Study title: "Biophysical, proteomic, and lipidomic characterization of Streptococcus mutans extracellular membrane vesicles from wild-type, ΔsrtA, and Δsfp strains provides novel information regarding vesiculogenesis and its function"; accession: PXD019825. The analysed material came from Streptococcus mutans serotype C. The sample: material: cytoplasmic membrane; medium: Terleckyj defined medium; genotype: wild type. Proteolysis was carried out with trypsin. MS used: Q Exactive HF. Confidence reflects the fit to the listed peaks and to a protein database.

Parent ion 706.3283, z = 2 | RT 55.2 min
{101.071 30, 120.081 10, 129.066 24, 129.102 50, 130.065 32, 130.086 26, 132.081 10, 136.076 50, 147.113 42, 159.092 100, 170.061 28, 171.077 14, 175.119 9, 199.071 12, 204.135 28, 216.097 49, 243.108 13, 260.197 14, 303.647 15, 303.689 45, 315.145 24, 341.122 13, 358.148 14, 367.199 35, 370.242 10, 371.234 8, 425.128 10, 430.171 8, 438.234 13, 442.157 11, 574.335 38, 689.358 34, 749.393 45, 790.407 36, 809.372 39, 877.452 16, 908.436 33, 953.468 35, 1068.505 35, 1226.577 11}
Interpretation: TNQDYTDWQIK
Confidence in the match: 99%
Modified residues: none
Molecular formula: C62H90N16O22
Calculated monoisotopic mass: 1410.6416 Da
Precursor error: +0.3 ppm
Bond coverage: 8 of 10
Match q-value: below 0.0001
Protein: ABC transporter ATP-binding protein (IGS65_002850, A0AAX1K4I5)
Position in protein: 221-231
Observed mass: 1410.642 Da
Residues the ladder does not order: T1-N2, W8-Q9
Peak assignments:
m/z 147.11: y1
m/z 260.20: y2
m/z 574.34: y4
m/z 689.36: y5
m/z 790.41: y6
m/z 953.47: y7
m/z 1068.51: y8
m/z 216.10: b2
m/z 129.10: y1-H2O
m/z 130.09: y1-NH3
m/z 370.24: y3-H2O
m/z 371.23: y3-NH3
m/z 199.07: b2-NH3
m/z 442.16: b4-NH3
m/z 243.11: internal NQ
m/z 315.15: internal WQ
m/z 430.17: internal DWQ
m/z 101.07: immonium Q
m/z 136.08: immonium Y
m/z 159.09: immonium W